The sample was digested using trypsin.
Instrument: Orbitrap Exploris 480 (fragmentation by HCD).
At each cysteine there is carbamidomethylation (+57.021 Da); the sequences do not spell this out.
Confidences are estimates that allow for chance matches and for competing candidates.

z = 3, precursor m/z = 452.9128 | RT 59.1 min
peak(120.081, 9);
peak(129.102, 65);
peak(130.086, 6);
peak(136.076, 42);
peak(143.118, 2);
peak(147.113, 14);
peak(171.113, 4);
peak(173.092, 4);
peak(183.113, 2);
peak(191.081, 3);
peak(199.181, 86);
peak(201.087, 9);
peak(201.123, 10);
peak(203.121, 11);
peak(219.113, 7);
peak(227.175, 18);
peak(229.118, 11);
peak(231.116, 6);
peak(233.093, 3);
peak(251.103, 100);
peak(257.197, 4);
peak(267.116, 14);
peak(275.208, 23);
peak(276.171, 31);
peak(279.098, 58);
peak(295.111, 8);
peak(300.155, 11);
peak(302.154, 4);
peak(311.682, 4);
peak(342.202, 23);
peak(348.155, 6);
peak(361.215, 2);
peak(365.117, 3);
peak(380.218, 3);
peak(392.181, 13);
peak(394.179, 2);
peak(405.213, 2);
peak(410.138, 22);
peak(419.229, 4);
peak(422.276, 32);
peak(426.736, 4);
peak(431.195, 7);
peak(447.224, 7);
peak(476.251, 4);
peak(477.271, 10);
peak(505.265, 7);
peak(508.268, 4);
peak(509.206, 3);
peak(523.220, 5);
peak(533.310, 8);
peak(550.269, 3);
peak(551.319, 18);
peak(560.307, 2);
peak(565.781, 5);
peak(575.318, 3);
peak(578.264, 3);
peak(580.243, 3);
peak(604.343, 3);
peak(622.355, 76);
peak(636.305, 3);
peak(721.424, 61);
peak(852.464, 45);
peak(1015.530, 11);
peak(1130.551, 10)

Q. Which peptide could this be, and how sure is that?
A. LIDYMVAEFKK
Conf.: 99%

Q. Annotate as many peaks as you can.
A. internal-DY-28 (251.103) | a2 (199.181) | y5 (622.355) | y1-18 (129.102) | y6 (721.424) | internal-DY (279.098) | y7 (852.464) | imm(Y) (136.076) | y3 (422.276) | internal-FK (276.171) | b3 (342.202) | y2 (275.208) | internal-DYM (410.138) | y4 (551.319) | b2 (227.175) | y1 (147.113) | internal-YM-28 (267.116) | internal-IDY (392.181) | internal-MV-28 (203.121) | internal-VAE (300.155) | internal-ID (229.118) | y8 (1015.530) | y9 (1130.551) | a4 (477.271) | internal-ID-28 (201.123) | internal-AE (201.087) | imm(F) (120.081) | internal-YM (295.111) | y4-18 (533.310) | internal-VAEF (447.224) | internal-MVAE (431.195) | b4 (505.265) | internal-AEF (348.155) | y1-17 (130.086) | internal-MV (231.116) | internal-IDYM (523.220) | y9^2 (565.781) | internal-VA (171.113) | y2-18 (257.197) | y8^2 (508.268) | y5^2 (311.682) | internal-AEFK (476.251) | internal-AE-28 (173.092) | y7^2 (426.736) | internal-MVA (302.154) | internal-DYMV (509.206) | y5-18 (604.343) | b5 (636.305) | internal-YMV (394.179) | internal-EFK (405.213) | internal-VA-28 (143.118) | y6^2 (361.215)

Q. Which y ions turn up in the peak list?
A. y1, y2, y3, y4, y5, y6, y7, y8 and y9.

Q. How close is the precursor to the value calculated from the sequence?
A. The calculated value is m/z 452.9126, and the resulting error is +0.5 ppm.